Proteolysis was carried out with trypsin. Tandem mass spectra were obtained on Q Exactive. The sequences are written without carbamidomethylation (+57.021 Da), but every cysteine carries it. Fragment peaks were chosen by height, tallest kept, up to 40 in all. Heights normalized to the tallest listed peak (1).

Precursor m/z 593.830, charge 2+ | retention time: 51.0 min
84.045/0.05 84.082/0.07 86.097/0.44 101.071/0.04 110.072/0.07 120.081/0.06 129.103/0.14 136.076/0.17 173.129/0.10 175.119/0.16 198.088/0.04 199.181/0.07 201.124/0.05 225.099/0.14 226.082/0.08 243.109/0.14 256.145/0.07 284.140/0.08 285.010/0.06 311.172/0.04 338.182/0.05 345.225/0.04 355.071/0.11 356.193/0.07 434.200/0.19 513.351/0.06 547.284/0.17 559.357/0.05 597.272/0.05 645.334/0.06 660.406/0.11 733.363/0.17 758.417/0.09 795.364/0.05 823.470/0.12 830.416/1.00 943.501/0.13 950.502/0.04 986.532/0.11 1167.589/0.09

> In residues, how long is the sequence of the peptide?
Number of residues: 10.

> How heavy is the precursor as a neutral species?
1185.645 Da, found by subtracting 1.00728 from the m/z and multiplying the difference by 2.

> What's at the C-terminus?
Arginine, written R.

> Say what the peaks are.
86.097,L/I immonium
136.076,Y immonium
173.129,a2+
175.119,y1+
201.124,b2+
559.357,y5+
660.406,y6+
823.470,y7+
986.532,y8+

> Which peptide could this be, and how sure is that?
* SLYYTALVTR | 99%

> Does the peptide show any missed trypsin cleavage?
Missed cleavages: none.

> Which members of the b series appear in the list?
b2.

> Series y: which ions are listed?
y1, y5, y6, y7 and y8.